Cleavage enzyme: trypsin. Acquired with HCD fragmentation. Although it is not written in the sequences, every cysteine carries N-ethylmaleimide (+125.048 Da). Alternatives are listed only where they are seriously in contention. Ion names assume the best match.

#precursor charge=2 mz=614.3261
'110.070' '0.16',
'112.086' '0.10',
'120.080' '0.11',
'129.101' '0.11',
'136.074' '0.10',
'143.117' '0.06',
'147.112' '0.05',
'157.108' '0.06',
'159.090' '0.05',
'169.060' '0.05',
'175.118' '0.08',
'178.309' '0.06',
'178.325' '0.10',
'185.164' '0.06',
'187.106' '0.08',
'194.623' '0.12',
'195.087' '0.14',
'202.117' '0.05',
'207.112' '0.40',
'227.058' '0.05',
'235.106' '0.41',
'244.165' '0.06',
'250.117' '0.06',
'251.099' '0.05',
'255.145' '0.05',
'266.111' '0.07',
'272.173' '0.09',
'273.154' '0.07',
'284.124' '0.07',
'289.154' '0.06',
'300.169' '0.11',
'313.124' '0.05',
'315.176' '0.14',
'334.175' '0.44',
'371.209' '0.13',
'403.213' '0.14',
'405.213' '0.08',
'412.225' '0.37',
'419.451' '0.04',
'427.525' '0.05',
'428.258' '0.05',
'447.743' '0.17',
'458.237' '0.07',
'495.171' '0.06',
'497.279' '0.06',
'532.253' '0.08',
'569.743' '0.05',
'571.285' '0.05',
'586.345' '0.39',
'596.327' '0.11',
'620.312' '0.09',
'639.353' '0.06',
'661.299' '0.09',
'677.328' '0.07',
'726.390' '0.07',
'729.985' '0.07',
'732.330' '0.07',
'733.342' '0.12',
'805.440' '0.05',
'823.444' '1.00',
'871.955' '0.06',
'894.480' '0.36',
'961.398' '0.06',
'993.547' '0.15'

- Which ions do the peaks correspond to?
  147.112,y1 +K
412.225,y4 +AHG
639.353,y6 +LN
726.390,y7 +S
823.444,y8 +P
894.480,y9 +A
447.743,y9++
993.547,y10 +V
497.279,y10++
235.106,b2 +SF
334.175,b3 +V
405.213,b4 +A
129.101,y1-H2O
187.106,y2-NH3
805.440,y8-H2O
403.213,y8-H2O++
571.285,b6-H2O
207.112,a2
195.087,internal HG
620.312,internal PSLNAH
110.070,immonium H
120.080,immonium F

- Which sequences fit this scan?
  SFVAPSLNAHGK
Match confidence: confident